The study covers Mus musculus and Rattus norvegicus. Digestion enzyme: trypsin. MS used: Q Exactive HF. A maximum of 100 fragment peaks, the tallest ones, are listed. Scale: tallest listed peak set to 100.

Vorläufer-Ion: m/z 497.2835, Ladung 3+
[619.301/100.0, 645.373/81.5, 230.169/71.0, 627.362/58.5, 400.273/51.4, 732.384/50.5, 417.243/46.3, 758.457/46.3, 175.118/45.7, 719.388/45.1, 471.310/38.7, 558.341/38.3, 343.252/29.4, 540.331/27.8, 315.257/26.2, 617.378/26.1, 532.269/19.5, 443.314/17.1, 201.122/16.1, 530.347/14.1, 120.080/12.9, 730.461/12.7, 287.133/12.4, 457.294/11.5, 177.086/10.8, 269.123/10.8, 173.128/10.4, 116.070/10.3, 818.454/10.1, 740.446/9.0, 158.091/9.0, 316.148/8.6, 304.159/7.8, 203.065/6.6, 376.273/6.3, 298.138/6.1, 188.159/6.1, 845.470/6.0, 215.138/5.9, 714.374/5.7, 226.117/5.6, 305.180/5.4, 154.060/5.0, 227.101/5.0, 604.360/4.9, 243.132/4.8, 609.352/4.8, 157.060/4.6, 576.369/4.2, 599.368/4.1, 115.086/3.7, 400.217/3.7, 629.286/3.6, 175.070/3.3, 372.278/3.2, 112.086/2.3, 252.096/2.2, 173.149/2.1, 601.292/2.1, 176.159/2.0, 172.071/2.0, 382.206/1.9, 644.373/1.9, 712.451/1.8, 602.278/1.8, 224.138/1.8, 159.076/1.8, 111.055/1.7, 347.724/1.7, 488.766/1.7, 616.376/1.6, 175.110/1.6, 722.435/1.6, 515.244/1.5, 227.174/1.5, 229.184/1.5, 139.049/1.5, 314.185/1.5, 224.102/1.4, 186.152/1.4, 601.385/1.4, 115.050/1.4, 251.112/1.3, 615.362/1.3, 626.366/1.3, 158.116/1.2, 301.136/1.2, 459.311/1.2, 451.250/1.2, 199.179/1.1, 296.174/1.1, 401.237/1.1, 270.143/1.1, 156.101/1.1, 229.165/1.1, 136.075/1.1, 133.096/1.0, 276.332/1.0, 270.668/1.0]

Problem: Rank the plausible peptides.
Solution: [TMT6plex]-IGASSLLSDIER
Confidence: 99%

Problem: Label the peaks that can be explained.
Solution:
* 112.086 = imm R-NH3
* 157.060 = internal-SS-H2O
* 158.091 = y1-NH3
* 159.076 = internal-AS
* 173.128 = internal-SL-CO
* 175.070 = internal-SS
* 175.118 = y1
* 199.179 = internal-LL-CO
* 201.122 = internal-SL
* 203.065 = internal-SD
* 215.138 = internal-IE-CO
* 227.174 = internal-LL
* 230.169 = cleaved tag
* 243.132 = internal-IE
* 287.133 = y2-NH3
* 298.138 = internal-LSD-H2O
* 304.159 = y2
* 315.257 = a1
* 316.148 = internal-LSD
* 343.252 = b1
* 372.278 = a2
* 400.217 = y3-NH3
* 400.273 = b2
* 401.237 = internal-SSLL
* 417.243 = y3
* 443.314 = a3
* 471.310 = b3
* 515.244 = y4-NH3
* 530.347 = a4
* 532.269 = y4
* 540.331 = b4-H2O
* 558.341 = b4
* 601.292 = y5-H2O
* 602.278 = y5-NH3
* 617.378 = a5
* 619.301 = y5
* 627.362 = b5-H2O
* 645.373 = b5
* 714.374 = y6-H2O
* 730.461 = a6
* 732.384 = y6
* 740.446 = b6-H2O
* 758.457 = b6
* 845.470 = y7

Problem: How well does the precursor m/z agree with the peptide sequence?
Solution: With a calculated m/z of 497.2856, the error comes to -4.3 ppm.

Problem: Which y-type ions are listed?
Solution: y1, y2, y3, y4, y5, y6 and y7.